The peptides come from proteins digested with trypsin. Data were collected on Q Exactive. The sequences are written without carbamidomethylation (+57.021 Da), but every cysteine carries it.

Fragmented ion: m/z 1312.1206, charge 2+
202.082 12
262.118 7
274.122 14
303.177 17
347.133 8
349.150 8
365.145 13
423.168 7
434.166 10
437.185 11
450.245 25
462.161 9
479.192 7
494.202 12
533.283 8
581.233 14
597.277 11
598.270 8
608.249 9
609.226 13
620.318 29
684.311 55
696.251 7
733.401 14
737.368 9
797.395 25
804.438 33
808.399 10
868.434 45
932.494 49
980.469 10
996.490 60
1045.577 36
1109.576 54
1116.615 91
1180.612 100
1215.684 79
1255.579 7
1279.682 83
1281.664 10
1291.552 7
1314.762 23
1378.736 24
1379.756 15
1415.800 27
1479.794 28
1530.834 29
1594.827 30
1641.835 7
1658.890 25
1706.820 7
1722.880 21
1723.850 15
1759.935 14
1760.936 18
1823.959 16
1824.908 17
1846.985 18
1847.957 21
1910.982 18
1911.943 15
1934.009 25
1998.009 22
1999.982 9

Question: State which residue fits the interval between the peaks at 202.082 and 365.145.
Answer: Difference 163.063, in line with tyrosine (Y) (residue mass 163.063).

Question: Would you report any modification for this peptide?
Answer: Yes. What should be reported: oxidation on M21.

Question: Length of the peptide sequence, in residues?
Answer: The peptide has 25 residues.

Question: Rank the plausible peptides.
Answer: NSYGGFSSTQDTVVALQALSM(+15.99)FGAR
Probability: 0.99

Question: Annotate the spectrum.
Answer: 1180.612 (y11) | 1116.615 (y11-CH4SO) | 1279.682 (y12) | 1215.684 (y12-CH4SO) | 996.490 (y9) | 684.311 (y6) | 1109.576 (y10) | 932.494 (y9-CH4SO) | 868.434 (y8) | 1045.577 (y10-CH4SO) | 804.438 (y8-CH4SO) | 1594.827 (y15) | 620.318 (y6-CH4SO) | 1530.834 (y15-CH4SO) | 1479.794 (y14) | 1415.800 (y14-CH4SO) | 1658.890 (y16-CH4SO) | 797.395 (y7) | 450.245 (y4) | 1378.736 (y13) | 1998.009 (y19) | 1722.880 (y16) | 1760.936 (y17-CH4SO iso1) | 303.177 (y3) | 1759.935 (y17-CH4SO) | 733.401 (y7-CH4SO) | 365.145 (b3) | 609.226 (b6-NH3) | 202.082 (b2) | 597.277 (y5) | 462.161 (b5-NH3) | 608.249 (b6-H2O) | 349.150 (internal-GGFS) | 533.283 (y5-CH4SO) | 347.133 (b3-H2O) | 479.192 (b5) | 423.168 (internal-M(+15.99)FGA) | 262.118 (internal-GGF)

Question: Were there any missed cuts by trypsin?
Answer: None were missed.